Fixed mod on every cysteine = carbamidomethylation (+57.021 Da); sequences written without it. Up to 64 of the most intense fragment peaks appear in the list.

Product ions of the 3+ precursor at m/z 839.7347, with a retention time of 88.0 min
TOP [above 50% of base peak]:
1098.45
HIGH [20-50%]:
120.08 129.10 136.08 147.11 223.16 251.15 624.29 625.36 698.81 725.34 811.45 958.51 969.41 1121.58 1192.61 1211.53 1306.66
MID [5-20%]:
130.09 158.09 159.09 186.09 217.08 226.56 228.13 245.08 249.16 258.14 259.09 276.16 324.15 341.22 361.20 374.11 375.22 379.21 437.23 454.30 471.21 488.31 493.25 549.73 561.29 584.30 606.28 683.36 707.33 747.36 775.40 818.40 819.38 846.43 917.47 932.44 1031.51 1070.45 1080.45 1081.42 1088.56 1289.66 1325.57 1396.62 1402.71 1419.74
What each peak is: 147.11 -> y1 +K, 276.16 -> y2 +E, 375.22 -> y3 +V, 488.31 -> y4 +L, 811.45 -> y6 +WH, 958.51 -> y7 +F, 1121.58 -> y8 +Y, 561.29 -> y8²⁺, 1192.61 -> y9 +A, 1306.66 -> y10 +N, 1419.74 -> y11 +L, 251.15 -> b2 +HL, 379.21 -> b3 +Q, 493.25 -> b4 +N, 624.29 -> b5 +M, 725.34 -> b6 +T, 969.41 -> b8 +DE, 1098.45 -> b9 +E, 549.73 -> b9²⁺, 1211.53 -> b10 +L, 1325.57 -> b11 +N, 1396.62 -> b12 +A, 698.81 -> b12²⁺, 129.10 -> y1-H2O, 130.09 -> y1-NH3, 258.14 -> y2-H2O, 1402.71 -> y11-NH3, 361.20 -> b3-H2O, 707.33 -> b6-H2O, 1080.45 -> b9-H2O, 1081.42 -> b9-NH3, 223.16 -> a2, 1070.45 -> a9, 158.09 -> int NA-CO, 186.09 -> int NA, 217.08 -> int TD, 228.13 -> int LN, 245.08 -> int DE, 259.09 -> int EE, 324.15 -> int WH, 437.23 -> int WHL, 471.21 -> int FWH, 584.30 -> int FWHL, 120.08 -> Imm-F, 136.08 -> Imm-Y, 159.09 -> Imm-W
Assignment: HLQNMTDEELNAYFWHLVEK
Conf.: secure, 99%
Modified residues: none | Calculated mass: 2516.1794 Da | Bond coverage: 16 of 19 | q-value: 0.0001 | Taxon: Fervidobacterium pennivorans | Neutral mass: 2516.182 Da

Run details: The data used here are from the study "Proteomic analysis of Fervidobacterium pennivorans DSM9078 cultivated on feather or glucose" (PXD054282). organism=Fervidobacterium pennivorans DSM 9078. The sample: strain: DSM 9078; genome: CP003260. Digested with trypsin. Instrument | Orbitrap Exploris 480.